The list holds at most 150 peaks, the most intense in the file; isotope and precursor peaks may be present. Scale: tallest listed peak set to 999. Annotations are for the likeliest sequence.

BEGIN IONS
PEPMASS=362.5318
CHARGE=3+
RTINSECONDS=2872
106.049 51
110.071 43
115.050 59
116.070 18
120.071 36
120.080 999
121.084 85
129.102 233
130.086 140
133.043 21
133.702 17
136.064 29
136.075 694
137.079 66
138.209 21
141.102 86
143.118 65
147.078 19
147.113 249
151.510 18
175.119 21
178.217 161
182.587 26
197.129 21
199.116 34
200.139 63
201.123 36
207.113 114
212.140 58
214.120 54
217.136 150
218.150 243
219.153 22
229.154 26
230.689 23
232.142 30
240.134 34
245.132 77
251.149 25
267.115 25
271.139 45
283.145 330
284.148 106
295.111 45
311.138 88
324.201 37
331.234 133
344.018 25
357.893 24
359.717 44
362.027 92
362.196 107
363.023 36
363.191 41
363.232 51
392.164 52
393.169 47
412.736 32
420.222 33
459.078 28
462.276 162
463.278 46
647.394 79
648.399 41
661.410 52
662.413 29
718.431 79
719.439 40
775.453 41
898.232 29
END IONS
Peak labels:
m/z 147.113: y1+
m/z 218.150: y2+
m/z 331.234: y3+
m/z 462.276: y4+
m/z 775.453: y6+
m/z 311.138: b2+
m/z 129.102: y1-H2O+
m/z 130.086: y1-NH3+
m/z 200.139: y2-H2O+
m/z 201.123: y2-NH3+
m/z 283.145: a2+
m/z 217.136: internal-ML-CO
m/z 245.132: internal-ML
m/z 120.080: imm. F
m/z 136.075: imm. Y
m/z 121.084: imm. F iso1
m/z 137.079: imm. Y iso1
m/z 219.153: y2+ iso1
m/z 284.148: a2+ iso1
m/z 463.278: y4+ iso1
First choice: FYAK(gg)MLAK - 99%
Formula: C51H80N12O12S | Calculated mass: 1084.5739 Da | Error: -0.3 ppm | Intensity explained: 64% | Bonds covered: 5 of 7 | Species: Homo sapiens | Observed mass: 1084.574 Da

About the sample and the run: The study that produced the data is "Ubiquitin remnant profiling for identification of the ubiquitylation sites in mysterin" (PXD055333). Sample source (organism): Homo sapiens. The sample: strain: HEK293T; material: cells; genotype: mysterin wild type overexpression; extract: K-ε-GG ubiquitin remnant peptide enrichment. The sample was digested using trypsin. MS/MS on Orbitrap Fusion Lumos, fragmentation by HCD.